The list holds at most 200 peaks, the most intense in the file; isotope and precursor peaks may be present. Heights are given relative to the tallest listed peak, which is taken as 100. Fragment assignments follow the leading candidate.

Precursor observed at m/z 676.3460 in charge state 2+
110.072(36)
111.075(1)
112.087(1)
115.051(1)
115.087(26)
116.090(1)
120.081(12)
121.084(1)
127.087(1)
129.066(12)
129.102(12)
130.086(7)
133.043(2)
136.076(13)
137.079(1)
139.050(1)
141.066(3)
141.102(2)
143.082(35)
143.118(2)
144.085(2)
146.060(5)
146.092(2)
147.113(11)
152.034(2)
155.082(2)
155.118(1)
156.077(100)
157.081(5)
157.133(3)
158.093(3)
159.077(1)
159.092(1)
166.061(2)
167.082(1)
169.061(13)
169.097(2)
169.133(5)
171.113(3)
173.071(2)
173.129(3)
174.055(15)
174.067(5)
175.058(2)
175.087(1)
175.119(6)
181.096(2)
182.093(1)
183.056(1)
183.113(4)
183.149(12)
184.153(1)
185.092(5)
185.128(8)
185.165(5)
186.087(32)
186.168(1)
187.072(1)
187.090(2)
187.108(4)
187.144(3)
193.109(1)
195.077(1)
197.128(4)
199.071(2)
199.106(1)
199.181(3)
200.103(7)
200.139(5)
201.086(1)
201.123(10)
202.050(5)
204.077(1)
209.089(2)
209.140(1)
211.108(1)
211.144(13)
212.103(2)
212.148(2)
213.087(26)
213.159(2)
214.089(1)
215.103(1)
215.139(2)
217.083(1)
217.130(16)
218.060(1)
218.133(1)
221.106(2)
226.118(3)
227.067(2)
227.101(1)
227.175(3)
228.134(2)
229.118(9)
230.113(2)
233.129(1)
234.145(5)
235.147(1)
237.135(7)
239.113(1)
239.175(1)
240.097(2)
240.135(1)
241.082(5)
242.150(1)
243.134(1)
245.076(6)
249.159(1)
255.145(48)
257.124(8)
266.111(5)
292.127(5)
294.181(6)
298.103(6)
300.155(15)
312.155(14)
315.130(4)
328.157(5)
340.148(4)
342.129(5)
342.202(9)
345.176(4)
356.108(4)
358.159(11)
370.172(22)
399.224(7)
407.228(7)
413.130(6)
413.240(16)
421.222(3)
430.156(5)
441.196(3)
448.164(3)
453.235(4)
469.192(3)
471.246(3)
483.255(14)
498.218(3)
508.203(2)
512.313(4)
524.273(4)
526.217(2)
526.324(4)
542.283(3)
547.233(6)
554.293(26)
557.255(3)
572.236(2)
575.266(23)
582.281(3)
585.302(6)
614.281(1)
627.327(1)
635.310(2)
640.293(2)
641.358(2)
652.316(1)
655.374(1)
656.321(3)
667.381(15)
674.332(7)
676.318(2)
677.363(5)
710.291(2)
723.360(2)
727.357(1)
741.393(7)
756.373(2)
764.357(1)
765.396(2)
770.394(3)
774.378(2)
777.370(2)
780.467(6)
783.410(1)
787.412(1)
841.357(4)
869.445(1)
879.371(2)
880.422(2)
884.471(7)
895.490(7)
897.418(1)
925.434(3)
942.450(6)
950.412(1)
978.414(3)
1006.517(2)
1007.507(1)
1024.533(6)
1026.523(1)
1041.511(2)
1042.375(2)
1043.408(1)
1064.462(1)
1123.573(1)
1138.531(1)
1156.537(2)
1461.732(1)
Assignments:
110.072: immonium H
111.075: immonium H 13C
115.087: a2
116.090: a2 13C
143.082: b2
144.085: b2 13C
156.077: y1
157.081: y1 13C
182.093: b3-H2O
200.103: b3
237.135: y2-H2O
255.145: y2
257.124: internal AGQ
300.155: internal ALD
315.130: internal GQE
340.148: internal EDL-H2O
342.202: internal DLL
358.159: internal EDL
370.172: y3
399.224: internal ALDV
413.240: internal DLLA
430.156: internal GQED
471.246: internal EDLL
483.255: y4
554.293: y5
572.236: b6
667.381: y6
780.467: y7
895.490: y8
1006.517: y9-H2O
1024.533: y9
Top candidate: AAGQEDLLALDVH
Confidence: 0.99
Elemental formula: C58H94N16O21
Calculated mass: 1350.6779 Da
Error: -0.4 ppm
Bonds covered: 11 of 12
Precursor neutral mass: 1350.677 Da
Residues the ladder does not order: none

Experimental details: The study covers Spodoptera frugiperda and Trichoplusia ni. The peptides come from proteins digested with trypsin. Peaks come from MaxQuant's processed lists, in which most multiply charged fragments are given as 1+.